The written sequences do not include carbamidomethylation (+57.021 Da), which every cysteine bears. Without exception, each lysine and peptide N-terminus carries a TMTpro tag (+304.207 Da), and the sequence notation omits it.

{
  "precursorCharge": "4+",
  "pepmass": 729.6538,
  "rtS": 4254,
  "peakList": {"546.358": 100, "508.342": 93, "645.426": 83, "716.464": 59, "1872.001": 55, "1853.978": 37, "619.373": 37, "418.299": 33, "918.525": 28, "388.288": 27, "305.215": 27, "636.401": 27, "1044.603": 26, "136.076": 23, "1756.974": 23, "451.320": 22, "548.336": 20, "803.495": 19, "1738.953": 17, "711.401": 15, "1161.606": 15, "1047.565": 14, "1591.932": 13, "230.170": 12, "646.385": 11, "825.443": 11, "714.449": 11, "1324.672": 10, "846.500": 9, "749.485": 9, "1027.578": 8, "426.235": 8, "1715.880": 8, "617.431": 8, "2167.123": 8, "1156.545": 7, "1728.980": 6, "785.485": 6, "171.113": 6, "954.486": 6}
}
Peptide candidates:
1) LQVASDENYKDPTN(-17.03)LQGK, 0.75
Labelled peaks: immonium Y at 136.076, internal VA at 171.113, whole tag at 305.215, b1 at 418.299, y1 at 451.320, y2 at 508.342, b2 at 546.358, internal KD at 548.336, a3 at 617.431, y3-NH3 at 619.373, y3 at 636.401, b3 at 645.426, internal YKD at 711.401, b4 at 716.464, y4 at 749.485, b5-H2O at 785.485, b5 at 803.495, internal NYKD at 825.443, y5 at 846.500, b6 at 918.525, y7-NH3 at 1027.578, y7 at 1044.603, b7 at 1047.565, b8 at 1161.606, b9 at 1324.672, y9 at 1591.932, a10 at 1728.980, b10-H2O at 1738.953, b10 at 1756.974, b11-H2O at 1853.978, b11 at 1872.001, b14 at 2167.123

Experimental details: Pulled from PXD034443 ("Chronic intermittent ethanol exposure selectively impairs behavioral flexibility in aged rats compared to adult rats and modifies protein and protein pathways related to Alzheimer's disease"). This sample is of Rattus norvegicus origin. Conditions of this sample: material: hippocampus; time: young adult (8 weeks old at start); tmt mix: ethanol gavage and water gavage rats; fraction: 5. The proteins had been digested by trypsin. Mass spectrometer: Q Exactive HF.